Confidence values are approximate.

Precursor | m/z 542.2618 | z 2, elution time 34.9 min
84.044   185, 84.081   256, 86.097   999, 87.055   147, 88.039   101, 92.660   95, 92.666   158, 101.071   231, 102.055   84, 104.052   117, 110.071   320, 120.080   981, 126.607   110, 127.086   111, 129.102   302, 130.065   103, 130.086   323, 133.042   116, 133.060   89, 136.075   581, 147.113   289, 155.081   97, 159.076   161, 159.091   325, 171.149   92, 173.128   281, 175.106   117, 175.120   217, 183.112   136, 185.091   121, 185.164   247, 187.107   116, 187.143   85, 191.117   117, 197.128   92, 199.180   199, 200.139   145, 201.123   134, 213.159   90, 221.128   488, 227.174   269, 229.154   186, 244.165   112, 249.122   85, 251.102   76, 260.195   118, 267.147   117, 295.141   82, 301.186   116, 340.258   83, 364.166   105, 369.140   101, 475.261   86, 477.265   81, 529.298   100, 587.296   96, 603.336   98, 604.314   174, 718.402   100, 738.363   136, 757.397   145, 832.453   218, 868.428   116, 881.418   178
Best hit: TTDYVDEIK (favoured)
Neutral mass: 1082.509 Da
Ion assignments: 147.113: y1, 260.195: y2, 603.336: y5, 881.418: y7, 129.102: y1-H2O, 130.086: y1-NH3, 185.091: b2-H2O, 175.106: a2, 84.044: Imm-E-H2O, 84.081: Imm-K-NH3, 86.097: Imm-L/I, 88.039: Imm-D, 102.055: Imm-E, 136.075: Imm-Y

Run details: Sample species: Homo sapiens. Experimental condition: material: saliva. The protease here was trypsin. MS2 spectra: HCD, acquired on Q Exactive.